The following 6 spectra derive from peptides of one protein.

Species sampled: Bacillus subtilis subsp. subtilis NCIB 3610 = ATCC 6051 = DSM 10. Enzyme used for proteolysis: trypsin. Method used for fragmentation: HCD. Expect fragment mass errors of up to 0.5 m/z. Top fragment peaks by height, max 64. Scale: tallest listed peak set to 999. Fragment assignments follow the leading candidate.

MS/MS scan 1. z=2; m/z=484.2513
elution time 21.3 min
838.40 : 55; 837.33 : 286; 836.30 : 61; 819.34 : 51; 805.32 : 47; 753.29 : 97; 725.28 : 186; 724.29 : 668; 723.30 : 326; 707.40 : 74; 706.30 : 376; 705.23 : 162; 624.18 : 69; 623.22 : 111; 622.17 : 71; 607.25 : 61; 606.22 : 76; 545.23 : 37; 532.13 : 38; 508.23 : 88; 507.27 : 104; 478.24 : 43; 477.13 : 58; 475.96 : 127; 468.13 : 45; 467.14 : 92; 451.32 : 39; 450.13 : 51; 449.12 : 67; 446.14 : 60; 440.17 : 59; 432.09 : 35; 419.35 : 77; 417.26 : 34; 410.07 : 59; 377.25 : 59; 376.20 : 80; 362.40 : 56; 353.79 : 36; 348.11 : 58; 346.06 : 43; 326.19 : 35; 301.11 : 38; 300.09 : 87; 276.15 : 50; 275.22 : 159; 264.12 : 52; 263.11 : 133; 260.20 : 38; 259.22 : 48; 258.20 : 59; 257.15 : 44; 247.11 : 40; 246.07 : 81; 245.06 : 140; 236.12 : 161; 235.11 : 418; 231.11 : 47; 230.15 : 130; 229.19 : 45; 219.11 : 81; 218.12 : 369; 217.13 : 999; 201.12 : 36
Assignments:
- a2, 217.13
- y6-NH3, 706.30
- y6, 723.30
- y6-H2O, 705.23
- y2, 275.22
- b2, 245.06
- y4, 507.27
- y3, 376.20
- y6-NH3+i, 707.40
- y2-NH3, 258.20
- y7-NH3, 819.34
- y2-H2O, 257.15
- b3, 346.06
Best candidate: MLTDMTKK
Conf.: firm

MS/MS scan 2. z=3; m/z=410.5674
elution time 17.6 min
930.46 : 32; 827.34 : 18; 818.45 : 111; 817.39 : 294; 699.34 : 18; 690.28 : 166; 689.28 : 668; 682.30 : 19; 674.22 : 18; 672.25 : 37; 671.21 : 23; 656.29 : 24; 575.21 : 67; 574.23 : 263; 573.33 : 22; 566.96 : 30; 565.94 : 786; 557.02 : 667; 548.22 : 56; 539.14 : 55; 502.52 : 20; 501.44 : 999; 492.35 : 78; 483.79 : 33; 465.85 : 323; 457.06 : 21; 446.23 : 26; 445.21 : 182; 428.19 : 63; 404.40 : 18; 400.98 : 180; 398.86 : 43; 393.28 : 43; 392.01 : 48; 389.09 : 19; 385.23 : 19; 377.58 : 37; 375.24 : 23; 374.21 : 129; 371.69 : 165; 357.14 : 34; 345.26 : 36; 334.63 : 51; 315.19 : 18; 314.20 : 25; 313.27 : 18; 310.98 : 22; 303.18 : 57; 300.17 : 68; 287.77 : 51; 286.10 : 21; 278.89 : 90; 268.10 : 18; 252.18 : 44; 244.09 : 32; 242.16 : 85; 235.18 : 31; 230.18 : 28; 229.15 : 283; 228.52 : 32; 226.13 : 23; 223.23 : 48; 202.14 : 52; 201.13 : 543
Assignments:
- y9(2+), 501.44
- y10(2+), 565.94
- y6, 689.28
- a2, 201.13
- y8(2+), 465.85
- y7, 817.39
- b2, 229.15
- y5, 574.23
- y4, 445.21
- y6+i, 690.28
- y3, 374.21
- y7+i, 818.45
- y5-H2O(2+), 278.89
- b3, 300.17
- y5+i, 575.21
- y4-NH3, 428.19
- y2, 303.18
- y5(2+), 287.77
- b7(2+), 393.28
- y6-NH3, 672.25
- y6(2+), 345.26
- y3-NH3, 357.14
- y8, 930.46
- y4+i, 446.23
- b6, 656.29
- y3+i, 375.24
- y2-NH3, 286.10
Best candidate: VEALKDEAAKR
Conf.: firm

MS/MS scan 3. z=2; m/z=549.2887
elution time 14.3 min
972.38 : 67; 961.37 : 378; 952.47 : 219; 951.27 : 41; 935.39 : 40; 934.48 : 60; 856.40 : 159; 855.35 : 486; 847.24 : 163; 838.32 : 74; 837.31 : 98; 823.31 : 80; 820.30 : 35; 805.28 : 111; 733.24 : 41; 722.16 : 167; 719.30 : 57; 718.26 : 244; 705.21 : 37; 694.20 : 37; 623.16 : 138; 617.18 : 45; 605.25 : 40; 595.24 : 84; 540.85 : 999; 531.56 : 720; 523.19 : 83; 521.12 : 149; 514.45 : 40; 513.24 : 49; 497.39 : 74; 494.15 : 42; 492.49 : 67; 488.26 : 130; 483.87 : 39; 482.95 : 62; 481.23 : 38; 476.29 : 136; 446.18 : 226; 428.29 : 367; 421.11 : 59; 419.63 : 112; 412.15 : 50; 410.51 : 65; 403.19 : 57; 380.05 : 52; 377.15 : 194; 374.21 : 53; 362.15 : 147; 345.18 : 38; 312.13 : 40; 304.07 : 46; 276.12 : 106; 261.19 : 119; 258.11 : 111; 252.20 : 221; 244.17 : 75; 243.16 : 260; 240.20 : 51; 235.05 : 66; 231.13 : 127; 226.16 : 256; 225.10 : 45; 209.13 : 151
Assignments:
- y7, 855.35
- y7(2+), 428.29
- b2, 243.16
- b2-NH3, 226.16
- y6, 718.26
- y7+i, 856.40
- b3-H2O, 362.15
- b8(2+), 476.29
- y4, 488.26
- y2, 261.19
- b7, 837.31
- b8-NH3, 934.48
- y6+i, 719.30
- y3, 374.21
- b3, 380.05
- y5, 617.18
- b2-H2O, 225.10
- b8-NH3+i, 935.39
- b4, 481.23
- b7-NH3, 820.30
Best candidate: NKHTENLNK
Conf.: firm

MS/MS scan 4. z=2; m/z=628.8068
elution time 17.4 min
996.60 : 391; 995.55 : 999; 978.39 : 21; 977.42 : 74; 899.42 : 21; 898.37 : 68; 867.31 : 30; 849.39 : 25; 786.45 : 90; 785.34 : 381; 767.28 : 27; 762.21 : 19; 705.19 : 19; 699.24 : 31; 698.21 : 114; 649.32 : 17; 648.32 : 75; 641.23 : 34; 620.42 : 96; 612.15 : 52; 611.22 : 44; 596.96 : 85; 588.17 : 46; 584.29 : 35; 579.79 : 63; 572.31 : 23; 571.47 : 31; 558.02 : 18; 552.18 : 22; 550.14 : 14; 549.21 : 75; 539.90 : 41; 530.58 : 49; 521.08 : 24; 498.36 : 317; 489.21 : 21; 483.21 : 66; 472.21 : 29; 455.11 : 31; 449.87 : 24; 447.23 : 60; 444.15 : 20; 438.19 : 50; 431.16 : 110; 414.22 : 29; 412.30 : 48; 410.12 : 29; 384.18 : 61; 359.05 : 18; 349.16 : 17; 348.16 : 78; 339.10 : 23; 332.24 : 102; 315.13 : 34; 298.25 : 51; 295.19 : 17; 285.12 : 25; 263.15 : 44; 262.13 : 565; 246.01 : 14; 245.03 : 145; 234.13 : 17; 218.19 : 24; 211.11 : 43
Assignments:
- y11, 995.55
- b2, 262.13
- y11+i, 996.60
- y9, 785.34
- y11(2+), 498.36
- b2-NH3, 245.03
- y8, 698.21
- y9+i, 786.45
- y4, 348.16
- y11-H2O, 977.42
- y10, 898.37
- y5, 447.23
- y6, 584.29
- y7, 641.23
- y8+i, 699.24
- b4-NH3, 455.11
- b4, 472.21
- y9-H2O, 767.28
- y10+i, 899.42
Best candidate: NM(ox)PISGGHVGGSK
Conf.: firm

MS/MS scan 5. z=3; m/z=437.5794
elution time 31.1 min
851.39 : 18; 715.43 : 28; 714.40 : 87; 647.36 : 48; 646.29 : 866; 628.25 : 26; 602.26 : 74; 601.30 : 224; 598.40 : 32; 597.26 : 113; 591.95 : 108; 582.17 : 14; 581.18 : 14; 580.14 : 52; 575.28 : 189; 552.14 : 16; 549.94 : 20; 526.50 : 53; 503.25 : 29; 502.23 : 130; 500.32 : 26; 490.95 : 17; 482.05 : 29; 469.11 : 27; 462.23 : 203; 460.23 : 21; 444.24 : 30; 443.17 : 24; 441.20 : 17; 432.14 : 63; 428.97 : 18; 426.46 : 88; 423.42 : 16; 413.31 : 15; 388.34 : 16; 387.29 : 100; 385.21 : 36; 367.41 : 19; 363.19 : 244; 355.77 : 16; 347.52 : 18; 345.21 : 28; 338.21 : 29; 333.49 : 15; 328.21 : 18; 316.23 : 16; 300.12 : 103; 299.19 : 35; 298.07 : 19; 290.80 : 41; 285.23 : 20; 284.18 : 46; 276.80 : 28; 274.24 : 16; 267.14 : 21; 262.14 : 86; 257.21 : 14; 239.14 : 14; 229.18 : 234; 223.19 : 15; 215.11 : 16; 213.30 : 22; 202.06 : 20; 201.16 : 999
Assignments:
- y5, 601.30
- y4, 502.23
- b5, 597.26
- y10(2+), 591.95
- y3, 387.29
- y7(2+), 426.46
- y6, 714.40
- y5+i, 602.26
- b5(2+), 299.19
- b5+i, 598.40
- y4+i, 503.25
- y6+i, 715.43
- b4-NH3, 443.17
- b4, 460.23
- y3+i, 388.34
Best candidate: KMAEHIVDLVR
Conf.: firm

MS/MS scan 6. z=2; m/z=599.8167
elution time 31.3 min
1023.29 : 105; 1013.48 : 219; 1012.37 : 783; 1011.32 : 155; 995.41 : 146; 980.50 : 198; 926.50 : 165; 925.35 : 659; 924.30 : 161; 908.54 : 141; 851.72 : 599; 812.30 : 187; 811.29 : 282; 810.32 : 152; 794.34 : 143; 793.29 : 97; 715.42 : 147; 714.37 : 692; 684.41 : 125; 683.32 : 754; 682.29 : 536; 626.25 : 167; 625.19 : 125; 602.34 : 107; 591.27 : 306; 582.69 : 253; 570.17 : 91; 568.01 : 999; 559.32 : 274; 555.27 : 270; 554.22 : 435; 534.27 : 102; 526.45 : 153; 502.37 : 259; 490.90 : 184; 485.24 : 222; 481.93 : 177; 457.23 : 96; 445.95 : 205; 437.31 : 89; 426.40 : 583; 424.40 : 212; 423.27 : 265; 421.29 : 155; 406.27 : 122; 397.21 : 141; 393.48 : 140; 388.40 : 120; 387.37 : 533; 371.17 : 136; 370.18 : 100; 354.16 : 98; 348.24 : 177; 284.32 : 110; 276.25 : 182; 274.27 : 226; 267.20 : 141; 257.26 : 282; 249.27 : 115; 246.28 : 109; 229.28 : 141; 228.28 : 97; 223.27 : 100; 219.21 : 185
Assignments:
- y6, 714.37
- b8, 925.35
- y7, 851.72
- y7(2+), 426.40
- y3, 387.37
- p-H2O(2+), 591.27
- y2-NH3, 257.26
- y4, 502.37
- y2, 274.27
- b4, 485.24
- y8, 980.50
- b2, 219.21
- y8(2+), 490.90
- b3, 348.24
- b8+i, 926.50
- y9(2+), 526.45
- y6+i, 715.42
- b7-H2O, 794.34
- y3+i, 388.40
- a4, 457.23
Best candidate: M(ox)AEHIVDLVR
Conf.: firm

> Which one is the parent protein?
Aerobic glycerol-3-phosphate dehydrogenase (glpD, P18158).

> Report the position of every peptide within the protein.
MLTDMTKK (14-21), KMAEHIVDLVR (382-392), MAEHIVDLVR (383-392), NMPISGGHVGGSK (410-422), VEALKDEAAKR (463-473), NKHTENLNK (536-544).

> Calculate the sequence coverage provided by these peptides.
52/555 residues (9%).